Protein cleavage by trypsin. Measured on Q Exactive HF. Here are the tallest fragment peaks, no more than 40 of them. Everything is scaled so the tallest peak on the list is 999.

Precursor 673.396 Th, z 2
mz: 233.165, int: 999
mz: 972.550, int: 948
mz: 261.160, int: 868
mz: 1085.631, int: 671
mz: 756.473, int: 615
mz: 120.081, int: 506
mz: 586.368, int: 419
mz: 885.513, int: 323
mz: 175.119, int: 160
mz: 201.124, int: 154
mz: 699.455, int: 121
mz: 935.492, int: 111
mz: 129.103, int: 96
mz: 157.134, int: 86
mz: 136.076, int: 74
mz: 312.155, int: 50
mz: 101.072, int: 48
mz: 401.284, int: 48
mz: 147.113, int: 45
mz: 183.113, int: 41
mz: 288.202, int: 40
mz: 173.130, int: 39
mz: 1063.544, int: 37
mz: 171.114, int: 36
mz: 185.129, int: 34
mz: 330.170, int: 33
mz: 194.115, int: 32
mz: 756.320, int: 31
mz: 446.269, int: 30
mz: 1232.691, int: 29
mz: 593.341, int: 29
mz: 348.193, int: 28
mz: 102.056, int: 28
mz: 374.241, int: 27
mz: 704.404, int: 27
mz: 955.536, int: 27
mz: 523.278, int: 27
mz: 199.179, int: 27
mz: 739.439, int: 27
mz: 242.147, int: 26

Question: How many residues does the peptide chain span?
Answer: Residue count: 12.

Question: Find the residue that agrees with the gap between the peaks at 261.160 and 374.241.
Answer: Observed difference: 113.081. Matching residue: leucine or isoleucine (L/I). Residue mass: 113.084.

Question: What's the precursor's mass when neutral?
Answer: 1344.777 Da, where the mass equals 2 times (m/z − 1.00728).

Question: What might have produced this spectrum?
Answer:
1. LFLSEGIGQIIR, 0.99

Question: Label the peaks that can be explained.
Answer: 101.072: immonium Q, 102.056: immonium E, 120.081: immonium F, 171.114: GI internal, 173.130: LS-CO internal, 175.119: y1, 183.113: LS-H2O internal, 201.124: LS internal, 233.165: a2, 261.160: b2, 288.202: y2, 348.193: FLS internal, 374.241: b3, 401.284: y3, 586.368: y5, 699.455: y6, 739.439: y7-NH3, 756.473: y7, 885.513: y8, 972.550: y9, 1085.631: y10, 1232.691: y11

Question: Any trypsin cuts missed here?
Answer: The peptide contains none.

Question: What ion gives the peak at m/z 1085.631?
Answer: Ion y10 is the peak at m/z 1085.631: the last 10 residues (LSEGIGQIIR), charge 1+.

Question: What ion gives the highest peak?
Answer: At m/z 233.165: a2, corresponding to the first 2 residues (LF), charge 1+, minus CO.

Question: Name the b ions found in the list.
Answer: b2 and b3.